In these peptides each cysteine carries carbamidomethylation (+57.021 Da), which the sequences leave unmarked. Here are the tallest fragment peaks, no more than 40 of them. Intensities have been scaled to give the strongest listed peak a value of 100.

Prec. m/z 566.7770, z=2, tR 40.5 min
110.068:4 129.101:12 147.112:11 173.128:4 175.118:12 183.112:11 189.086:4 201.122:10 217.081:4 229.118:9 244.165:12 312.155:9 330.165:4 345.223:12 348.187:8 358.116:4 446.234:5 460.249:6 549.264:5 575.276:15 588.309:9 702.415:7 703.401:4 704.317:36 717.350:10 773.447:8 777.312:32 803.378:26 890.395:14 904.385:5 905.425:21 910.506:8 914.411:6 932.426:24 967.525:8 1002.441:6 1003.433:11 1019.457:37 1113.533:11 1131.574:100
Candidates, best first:
1. LSEVEEEAAR (99%)
Mods: none | Chemical formula: C46H77N13O20 | Precursor error: -1.2 ppm | Backbone bonds with an ion: 7 of 9 | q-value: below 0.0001 | Precursor neutral mass: 1131.539 Da | Stretches of unproven order: E7-A9
Assignments: 173.13 (a2); 175.12 (y1); 183.11 (b2-H2O); 201.12 (b2); 312.16 (b3-H2O); 330.17 (b3); 446.23 (y4); 575.28 (y5); 704.32 (y6); 803.38 (y7); 914.41 (y8-H2O); 932.43 (y8); 1002.44 (y9-NH3); 1019.46 (y9)

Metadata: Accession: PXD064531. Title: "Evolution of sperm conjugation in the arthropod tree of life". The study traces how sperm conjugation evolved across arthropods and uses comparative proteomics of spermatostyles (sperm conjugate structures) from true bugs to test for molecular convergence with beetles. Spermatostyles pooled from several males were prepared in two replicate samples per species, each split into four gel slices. Sample details: organism: Cuerna striata; material: spermatostyles (pooled from several males); extract: SDS-PAGE gel slice, in-gel tryptic digest; fraction: gel slice 2. Cleavage enzyme: trypsin. MS used: Orbitrap Fusion Lumos.